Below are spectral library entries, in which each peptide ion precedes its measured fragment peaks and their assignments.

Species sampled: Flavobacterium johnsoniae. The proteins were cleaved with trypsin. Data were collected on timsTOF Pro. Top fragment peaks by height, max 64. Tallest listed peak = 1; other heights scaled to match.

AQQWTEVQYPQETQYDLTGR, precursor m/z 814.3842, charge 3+
2423.09: 0.03
2242.06: 0.05 y18
2224.03: 0.02 y18-H2O
2212.05: 0.03
2113.98: 0.07 y17
2096.99: 0.02 y17-NH3
1960.50: 0.03
1909.89: 0.02 y16-H2O
1629.81: 0.06
1598.75: 0.07 y13
1470.69: 0.34 y12
1307.62: 1.00 y11
1210.57: 0.04 y10
1134.52: 0.26 b9
1133.51: 0.03
1117.50: 0.07 b9-NH3
1083.52: 0.06
1082.51: 0.05 y9
971.46: 0.22 b8
964.95: 0.02
964.46: 0.02 y16^2+
954.43: 0.02 b8-NH3
953.46: 0.13 y8
936.43: 0.03 y8-NH3
914.44: 0.02
861.43: 0.02
852.42: 0.07 y7
849.41: 0.04 y14^2+
843.40: 0.20 b7
835.39: 0.02 y7-NH3
832.39: 0.02
826.39: 0.04
791.88: 0.02
772.36: 0.06
747.33: 0.02 internal-PQETQY
744.33: 0.13 b6
728.34: 0.03
727.31: 0.03 b6-NH3
726.32: 0.06 b6-H2O
724.36: 0.20 y6
724.33: 0.02
715.33: 0.02
700.30: 0.02
673.29: 0.03
666.32: 0.02
646.31: 0.03 y11-NH3^2+ 13C
645.80: 0.02 y11-NH3^2+
645.31: 0.03 y11-H2O^2+
621.28: 0.03
615.29: 0.07 b5
598.28: 0.03
584.27: 0.03 internal-PQETQ
561.30: 0.12 y5
545.24: 0.02 internal-QWTE
518.22: 0.02 internal-YPQE
514.24: 0.11 b4
487.25: 0.02
456.21: 0.04 internal-PQET
446.27: 0.03 y4
427.22: 0.02
389.18: 0.02 internal-QYP
333.19: 0.02 y3
328.16: 0.04 b3
315.14: 0.02 internal-QW
Certainty: very strong, 99%